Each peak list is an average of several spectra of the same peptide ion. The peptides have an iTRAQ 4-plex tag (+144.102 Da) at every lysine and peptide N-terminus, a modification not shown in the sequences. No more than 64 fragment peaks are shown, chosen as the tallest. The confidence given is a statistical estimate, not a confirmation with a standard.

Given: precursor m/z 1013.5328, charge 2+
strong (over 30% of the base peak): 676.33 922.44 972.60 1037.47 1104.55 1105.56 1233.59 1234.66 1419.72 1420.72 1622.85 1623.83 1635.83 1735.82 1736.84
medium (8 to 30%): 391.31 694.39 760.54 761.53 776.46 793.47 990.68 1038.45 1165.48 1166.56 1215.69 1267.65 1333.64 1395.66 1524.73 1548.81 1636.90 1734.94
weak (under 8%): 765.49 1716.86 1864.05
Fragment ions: y(5) (760.54), y(8) (1104.55), y(9) (1233.59), y(11) (1419.72), y(12) (1548.81), y(13) (1635.83), y(14) (1734.94), b(2) (391.31), b(5) (694.39), b(6) (793.47), b(7) (922.44), b(8) (1037.47), b(9) (1165.48), b(11) (1395.66), b(13) (1622.85), b(14) (1735.82), y(9)-H2O (1215.69), y(14)-H2O (1716.86), b(5)-H2O (676.33), a(6) (765.49), y(5) isotope (761.53), b(8) isotope (1038.45), y(8) isotope (1105.56), b(9) isotope (1166.56), y(9) isotope (1234.66), y(11) isotope (1420.72), b(13) isotope (1623.83), y(13) isotope (1636.90), b(14) isotope (1736.84)
Proposed sequence: FVSESVEDQTEQVLK
Confidence in the match: near certain
Competing matches: none
Modified residues: only the fixed ones; Calculated monoisotopic mass: 2025.0510 Da

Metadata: The biological source of the sample is Arabidopsis thaliana. Fragmentation was done with CID. Low-resolution MS/MS; allow 0.5 m/z on fragment masses.